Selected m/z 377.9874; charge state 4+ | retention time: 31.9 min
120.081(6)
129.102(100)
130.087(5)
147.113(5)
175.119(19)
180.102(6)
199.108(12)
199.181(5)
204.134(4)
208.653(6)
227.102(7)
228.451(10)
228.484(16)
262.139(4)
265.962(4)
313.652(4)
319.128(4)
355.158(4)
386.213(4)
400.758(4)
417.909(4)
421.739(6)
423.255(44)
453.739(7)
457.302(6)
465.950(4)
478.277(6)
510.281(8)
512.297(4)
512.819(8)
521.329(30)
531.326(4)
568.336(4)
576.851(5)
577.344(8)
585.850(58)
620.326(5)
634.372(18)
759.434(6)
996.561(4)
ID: LKPEQIRVEIKR (0.99)
Elemental formula: C67H121N21O18 | Calculated mass: 1507.9198 Da | Error: +0.4 ppm | Matched intensity: 50% | Bond coverage: 8 of 11 | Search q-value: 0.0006 | Taxon: Homo sapiens | Observed mass: 1507.920 Da
Annotation: y1 +R (175.12); y3++ +IK (208.65); y6++ +RVE (400.76); y7++ +I (457.30); y8++ +Q (521.33); y9++ +E (585.85); y10++ +P (634.37); y10+++ (423.26); y11+++ +K (465.95); y8-NH3++ (512.82); y9-H2O++ (576.85); y9-NH3++ (577.34); internal-PE-CO (199.11); internal-PE (227.10); internal-PEQ (355.16)

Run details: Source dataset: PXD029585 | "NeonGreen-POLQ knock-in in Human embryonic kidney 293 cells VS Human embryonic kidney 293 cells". Sample species: Homo sapiens. Conditions of this sample: strain: HEK-293T; material: nuclear extract; extract: mNeonGreen-Trap immunoprecipitation. Cleaved with trypsin. The fragmentation method was HCD, and the measurements were made on Orbitrap Exploris 480.